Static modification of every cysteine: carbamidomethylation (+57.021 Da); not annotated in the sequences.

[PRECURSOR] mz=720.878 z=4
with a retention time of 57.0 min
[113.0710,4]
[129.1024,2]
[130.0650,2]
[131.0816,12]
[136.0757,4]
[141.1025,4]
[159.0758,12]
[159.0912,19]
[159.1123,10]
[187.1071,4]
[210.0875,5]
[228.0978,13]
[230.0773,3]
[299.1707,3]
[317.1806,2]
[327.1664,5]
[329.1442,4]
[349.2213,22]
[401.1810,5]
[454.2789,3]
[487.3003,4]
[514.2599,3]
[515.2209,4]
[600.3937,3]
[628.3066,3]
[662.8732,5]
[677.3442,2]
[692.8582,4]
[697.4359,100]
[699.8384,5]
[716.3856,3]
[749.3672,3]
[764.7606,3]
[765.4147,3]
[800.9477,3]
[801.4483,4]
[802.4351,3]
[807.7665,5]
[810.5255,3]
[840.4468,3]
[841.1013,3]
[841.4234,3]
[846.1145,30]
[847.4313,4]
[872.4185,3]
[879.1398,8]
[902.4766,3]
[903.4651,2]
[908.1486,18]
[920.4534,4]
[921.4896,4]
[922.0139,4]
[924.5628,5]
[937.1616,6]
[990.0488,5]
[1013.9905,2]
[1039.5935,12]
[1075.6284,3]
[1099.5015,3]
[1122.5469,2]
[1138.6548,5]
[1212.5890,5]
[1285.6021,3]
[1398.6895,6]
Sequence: ASSVDEEALHQLYLWVDNIPLSRPK - 0.99
Mods: none
Molecular formula: C130H202N34O40
Backbone bonds with an ion: 16 of 24
Measured neutral mass: 2879.483 Da
Residues whose order the peaks leave open: E7-L9, H10-L12, Y13-L14, S22-K25
Explained peaks: 129.1024: y1-H2O, 131.0816: a2, 136.0757: imm. Y, 159.0758: b2, 159.0912: imm. W, 159.1123: internal-SV-CO, 187.1071: internal-SV, 228.0978: b3-H2O, 230.0773: internal-DN, 327.1664: b4-H2O, 329.1442: internal-VDN, 349.2213: y6²⁺, 401.1810: internal-WVD, 454.2789: y8-NH3²⁺, 487.3003: y4, 600.3937: y5, 662.8732: y11²⁺, 697.4359: y6, 716.3856: prec-H2O⁴⁺, 764.7606: y19³⁺, 800.9477: y13²⁺, 801.4483: y13²⁺ iso1, 807.7665: y20³⁺, 810.5255: y7, 846.1145: y21³⁺, 879.1398: y22³⁺, 908.1486: y23³⁺, 924.5628: y8, 937.1616: y24³⁺, 990.0488: y16²⁺, 1039.5935: y9, 1138.6548: y10

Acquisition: Fragmentation | HCD. These are synthetic peptides, not a digest.